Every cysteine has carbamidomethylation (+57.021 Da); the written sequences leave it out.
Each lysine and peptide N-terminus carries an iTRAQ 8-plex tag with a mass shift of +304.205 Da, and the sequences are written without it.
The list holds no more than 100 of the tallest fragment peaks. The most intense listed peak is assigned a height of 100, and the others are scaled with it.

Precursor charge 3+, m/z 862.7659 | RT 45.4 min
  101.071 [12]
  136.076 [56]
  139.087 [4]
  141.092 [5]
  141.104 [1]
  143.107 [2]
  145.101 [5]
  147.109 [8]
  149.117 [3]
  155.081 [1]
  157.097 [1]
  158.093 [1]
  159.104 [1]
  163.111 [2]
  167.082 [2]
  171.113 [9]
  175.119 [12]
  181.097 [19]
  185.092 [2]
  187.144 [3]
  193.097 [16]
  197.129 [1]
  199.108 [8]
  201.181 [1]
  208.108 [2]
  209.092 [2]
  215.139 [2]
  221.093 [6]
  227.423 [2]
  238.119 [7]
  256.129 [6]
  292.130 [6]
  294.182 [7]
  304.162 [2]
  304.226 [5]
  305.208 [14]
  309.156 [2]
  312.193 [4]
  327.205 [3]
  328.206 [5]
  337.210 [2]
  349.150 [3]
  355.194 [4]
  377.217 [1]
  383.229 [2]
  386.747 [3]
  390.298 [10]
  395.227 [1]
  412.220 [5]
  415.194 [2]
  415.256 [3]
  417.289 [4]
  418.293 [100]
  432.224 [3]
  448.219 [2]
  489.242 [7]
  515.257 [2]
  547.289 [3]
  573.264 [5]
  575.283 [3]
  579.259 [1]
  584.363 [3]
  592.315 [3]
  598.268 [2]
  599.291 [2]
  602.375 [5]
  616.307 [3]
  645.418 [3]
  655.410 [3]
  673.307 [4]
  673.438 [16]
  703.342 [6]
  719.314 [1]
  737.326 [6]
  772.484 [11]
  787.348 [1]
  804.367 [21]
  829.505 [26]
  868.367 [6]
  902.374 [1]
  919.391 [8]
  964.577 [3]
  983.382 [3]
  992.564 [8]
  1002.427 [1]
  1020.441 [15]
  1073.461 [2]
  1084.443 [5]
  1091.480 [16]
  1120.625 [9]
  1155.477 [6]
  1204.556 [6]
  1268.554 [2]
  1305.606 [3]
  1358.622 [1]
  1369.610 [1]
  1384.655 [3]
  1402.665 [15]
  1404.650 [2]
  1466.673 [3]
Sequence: IPSAVGYQPTLATDMGTM[+15.9949]QER
P(correct): 99%
Other possibilities: n/a
Mods: oxidation on M18 | Share of listed intensity explained: 77% | Protein: ATP synthase subunit beta (ATP5F1B, A0A8C2SEU8) | Position in protein: 380-400 | Measured neutral mass: 2585.276 Da | Stretches of unproven order: P2-S3, A4-V5, G16-T17
Fragment matches: 175.119 = y1 +R; 304.162 = y2 +E; 432.224 = y3 +Q; 579.259 = y4 +M[+15.9949]; 737.326 = y6 +GT; 868.367 = y7 +M; 983.382 = y8 +D; 1084.443 = y9 +T; 1155.477 = y10 +A; 1268.554 = y11 +L; 1369.610 = y12 +T; 1466.673 = y13 +P; 418.293 = b1 +I; 602.375 = b3 +PS; 772.484 = b5 +AV; 829.505 = b6 +G; 992.564 = b7 +Y; 1120.625 = b8 +Q; 158.093 = y1-NH3; 415.194 = y3-NH3; 515.257 = y4-CH4SO; 616.307 = y5-CH4SO; 719.314 = y6-H2O; 804.367 = y7-CH4SO; 919.391 = y8-CH4SO; 1020.441 = y9-CH4SO; 1091.480 = y10-CH4SO; 1204.556 = y11-CH4SO; 1305.606 = y12-CH4SO; 1402.665 = y13-CH4SO; 584.363 = b3-H2O; 655.410 = b4-H2O; 390.298 = a1; 964.577 = a7; 157.097 = internal VG; 167.082 = internal PS-H2O; 171.113 = internal AV; 181.097 = internal PT-H2O; 185.092 = internal PS; 187.144 = internal TL-CO; 193.097 = internal GY-CO; 197.129 = internal TL-H2O; 199.108 = internal PT; 215.139 = internal TL; 221.093 = internal GY; 238.119 = internal PSA-H2O; 256.129 = internal PSA; 292.130 = internal YQ; 294.182 = internal PTL-H2O; 312.193 = internal PTL; 349.150 = internal GYQ; 383.229 = internal PTLA; 412.220 = internal PSAVG; 448.219 = internal VGYQ; 575.283 = internal PSAVGY; 101.071 = imm(Q); 136.076 = imm(Y)

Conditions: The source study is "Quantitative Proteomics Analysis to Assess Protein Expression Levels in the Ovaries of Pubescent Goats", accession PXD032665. The sample originates from Capra hircus. Recorded for this sample: strain: Anhui white goat; material: ovary; itraq mix: prepubertal and pubertal ovaries. Digestion protease: trypsin. The instrument was Q Exactive HF.